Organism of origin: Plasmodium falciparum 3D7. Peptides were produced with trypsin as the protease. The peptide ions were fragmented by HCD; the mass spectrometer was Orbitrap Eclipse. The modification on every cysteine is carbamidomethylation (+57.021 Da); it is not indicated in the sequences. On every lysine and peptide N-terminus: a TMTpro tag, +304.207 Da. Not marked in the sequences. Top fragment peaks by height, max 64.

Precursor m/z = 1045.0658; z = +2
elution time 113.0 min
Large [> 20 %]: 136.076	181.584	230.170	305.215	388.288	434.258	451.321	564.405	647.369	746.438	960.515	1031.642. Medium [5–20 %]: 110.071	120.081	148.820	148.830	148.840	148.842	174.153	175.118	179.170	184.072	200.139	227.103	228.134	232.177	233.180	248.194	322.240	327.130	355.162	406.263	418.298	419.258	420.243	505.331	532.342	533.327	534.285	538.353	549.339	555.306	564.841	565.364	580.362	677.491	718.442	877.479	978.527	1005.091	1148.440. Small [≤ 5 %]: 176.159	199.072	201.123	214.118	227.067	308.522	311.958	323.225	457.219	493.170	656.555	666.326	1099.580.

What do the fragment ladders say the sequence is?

For precursor m/z 1045.0658 and charge 2+: neutral mass 2088.117 Da.

With water plus a proton (19.018) as the starting point, the y ladder from the C-terminus reads:
y1 451.321: +432.303 = K(+304.21)
y2 564.405: +113.084 = L/I
y3 677.491: +113.086 = L/I
y? 1031.642: +354.151 = a stretch that the mass alone does not identify
Delta mass, final y ion to intact peptide (MH+): 1057.48 = a stretch that the mass alone does not identify

The b ladder begins at 1.007 (a proton) and is read from the N-terminus:
b1 434.258: +433.251 = E with the terminal +304.21
b2 533.327: +99.069 = V
b3 647.369: +114.042 = N
b4 746.438: +99.069 = V
b5 877.479: +131.041 = M

Across the two ladders, b 877.479 to the complement of y 1031.642: 181.01 = T(+79.97)

Result: EVNVMT[Phospho]<354.151>LLK, incomplete where a mass is shown. L = Leu or Ile.

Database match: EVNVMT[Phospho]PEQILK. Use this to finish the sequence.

354.151 Da is PEQ, whose residues add up to 354.154.
Peptide mass: 2088.119 Da (calculated).

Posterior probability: 99%
Peak assignments:
- 451.321: y1
- 305.215: intact tag
- 647.369: b3
- 960.515: b6-H3PO4
- 746.438: b4
- 434.258: b1
- 1031.642: y6
- 564.405: y2
- 877.479: b5
- 355.162: PEQ internal
- 718.442: a4
- 406.263: a1
- 533.327: b2
- 677.491: y3
- 505.331: a2
- 227.103: PE internal
- 214.118: VN internal